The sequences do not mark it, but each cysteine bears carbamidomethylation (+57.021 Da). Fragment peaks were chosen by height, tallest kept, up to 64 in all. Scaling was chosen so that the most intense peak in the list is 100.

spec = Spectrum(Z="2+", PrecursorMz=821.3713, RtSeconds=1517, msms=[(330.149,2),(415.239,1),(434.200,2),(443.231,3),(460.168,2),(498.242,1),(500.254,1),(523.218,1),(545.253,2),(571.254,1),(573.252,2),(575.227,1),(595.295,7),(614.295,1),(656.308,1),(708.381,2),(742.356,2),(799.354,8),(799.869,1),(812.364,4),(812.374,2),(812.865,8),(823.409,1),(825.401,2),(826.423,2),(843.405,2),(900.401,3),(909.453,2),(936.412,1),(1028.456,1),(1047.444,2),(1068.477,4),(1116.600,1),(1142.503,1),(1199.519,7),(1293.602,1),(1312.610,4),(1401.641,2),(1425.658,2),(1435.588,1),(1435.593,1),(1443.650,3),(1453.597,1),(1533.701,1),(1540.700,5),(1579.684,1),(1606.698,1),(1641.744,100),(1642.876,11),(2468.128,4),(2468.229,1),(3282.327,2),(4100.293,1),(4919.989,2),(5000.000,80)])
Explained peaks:
y4 434.200
y5 +H 571.254
y7 +PM 799.354
y8 +T 900.401
y9 +Q 1028.456
y10 +N 1142.503
y11 +G 1199.519
y12 +I 1312.610
y13 +M 1443.650
y14 +P 1540.700
b3 +TPM 330.149
b4 +I 443.231
b5 +G 500.254
b6 +N 614.295
b7 +Q 742.356
b8 +T 843.405
b8-H2O 825.401
a4 415.239
parent-H2O 2+ 812.374
parent-NH3 2+ 812.865
parent 1641.744
ID: TPMIGNQTPMHDGSR
ID confidence: 90%
Close rivals: none close
PTMs: none | Theoretical neutral mass: 1640.7399 Da | Precursor error: -7.2 ppm | Intensity explained: 51% | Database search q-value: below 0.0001 | Precursor neutral mass: 1640.728 Da | Residues the ladder does not order: P9-M10, D12-R15

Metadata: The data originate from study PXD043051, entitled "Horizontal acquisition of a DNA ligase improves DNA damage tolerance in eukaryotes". Sample from Adineta vaga. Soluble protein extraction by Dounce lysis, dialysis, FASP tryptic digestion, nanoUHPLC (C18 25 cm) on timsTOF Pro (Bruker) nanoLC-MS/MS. The digest was prepared with trypsin. Recorded on timsTOF Pro.